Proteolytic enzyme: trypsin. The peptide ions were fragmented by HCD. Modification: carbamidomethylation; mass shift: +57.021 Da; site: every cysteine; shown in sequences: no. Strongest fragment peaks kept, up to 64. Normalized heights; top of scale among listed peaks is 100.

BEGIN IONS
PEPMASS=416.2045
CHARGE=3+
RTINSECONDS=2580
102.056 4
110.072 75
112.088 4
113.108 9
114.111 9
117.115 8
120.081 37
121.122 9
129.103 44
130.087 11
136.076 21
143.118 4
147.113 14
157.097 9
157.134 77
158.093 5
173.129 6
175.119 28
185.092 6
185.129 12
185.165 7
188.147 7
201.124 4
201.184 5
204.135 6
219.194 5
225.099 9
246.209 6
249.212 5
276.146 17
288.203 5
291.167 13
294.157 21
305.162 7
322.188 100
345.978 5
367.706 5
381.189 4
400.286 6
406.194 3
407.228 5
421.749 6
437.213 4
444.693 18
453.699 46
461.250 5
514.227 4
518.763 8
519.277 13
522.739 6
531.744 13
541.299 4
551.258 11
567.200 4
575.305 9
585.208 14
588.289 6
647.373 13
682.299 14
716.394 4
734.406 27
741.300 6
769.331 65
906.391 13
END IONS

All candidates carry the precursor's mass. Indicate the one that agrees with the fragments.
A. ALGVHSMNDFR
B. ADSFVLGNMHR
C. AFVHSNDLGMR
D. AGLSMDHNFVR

Candidate A. The matched b and y ions number 11 for A, 2 for B, 2 for C and 2 for D.

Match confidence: firm, 99%
Matched peaks: 110.072: imm(H), 112.088: imm(R-NH3), 120.081: imm(F), 129.103: GV-CO internal, 157.097: GV internal, 157.134: a2, 158.093: y1-NH3, 175.119: y1, 185.129: b2, 225.099: HS internal, 294.157: GVH internal, 305.162: y2-NH3, 322.188: y2, 381.189: GVHS internal, 437.213: y3, 444.693: y7-H2O++, 453.699: y7++, 522.739: y9-H2O++, 531.744: y9++, 551.258: y4, 588.289: y10++, 682.299: y5, 769.331: y6, 906.391: y7